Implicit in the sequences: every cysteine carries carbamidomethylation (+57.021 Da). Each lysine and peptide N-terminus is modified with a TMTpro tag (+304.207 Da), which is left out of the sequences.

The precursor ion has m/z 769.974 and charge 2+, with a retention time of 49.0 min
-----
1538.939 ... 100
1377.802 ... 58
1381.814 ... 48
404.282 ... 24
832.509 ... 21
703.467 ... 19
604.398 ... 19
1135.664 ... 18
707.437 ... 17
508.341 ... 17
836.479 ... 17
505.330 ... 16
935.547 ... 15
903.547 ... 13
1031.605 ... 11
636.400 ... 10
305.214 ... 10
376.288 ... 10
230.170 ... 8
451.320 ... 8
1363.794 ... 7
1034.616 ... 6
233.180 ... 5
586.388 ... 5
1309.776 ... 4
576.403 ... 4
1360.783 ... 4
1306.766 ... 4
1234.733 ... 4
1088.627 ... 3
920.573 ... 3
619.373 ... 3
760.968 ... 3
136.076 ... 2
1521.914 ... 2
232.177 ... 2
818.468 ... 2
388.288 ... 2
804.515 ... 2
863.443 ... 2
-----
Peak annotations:
- y1 +K, 451.32
- y2 +G, 508.34
- y3 +Q, 636.40
- y4 +A, 707.44
- y5 +E, 836.48
- y6 +V, 935.55
- y7 +V, 1034.62
- y8 +T, 1135.66
- b1 +V, 404.28
- b2 +T, 505.33
- b3 +V, 604.40
- b4 +V, 703.47
- b5 +E, 832.51
- b6 +A, 903.55
- b7 +Q, 1031.61
- b8 +G, 1088.63
- y3-NH3, 619.37
- y5-H2O, 818.47
- b3-H2O, 586.39
- a1, 376.29
- a3, 576.40
- a5, 804.52
- p-H2O 2+, 760.97
- p, 1538.94
- tag ion, 305.21
Proposed peptide: VTVVEAQGK (confidence 0.99)
Modifications: only the fixed ones
Elemental formula: C56[13C]14H121N13[15N]4O20
Monoisotopic mass: 1537.9325 Da
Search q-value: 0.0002
Neutral mass: 1537.933 Da

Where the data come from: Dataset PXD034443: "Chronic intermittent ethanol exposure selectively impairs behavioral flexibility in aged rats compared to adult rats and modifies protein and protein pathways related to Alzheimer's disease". The sample is from Rattus norvegicus. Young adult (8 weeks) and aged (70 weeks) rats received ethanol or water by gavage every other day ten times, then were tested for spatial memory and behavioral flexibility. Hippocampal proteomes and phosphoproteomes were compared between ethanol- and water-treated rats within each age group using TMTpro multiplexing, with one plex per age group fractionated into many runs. Recorded for this sample: material: hippocampus; time: aged (70 weeks old at start); tmt mix: ethanol gavage and water gavage rats; fraction: 17. Proteolytic enzyme: trypsin. These spectra were measured on Q Exactive HF.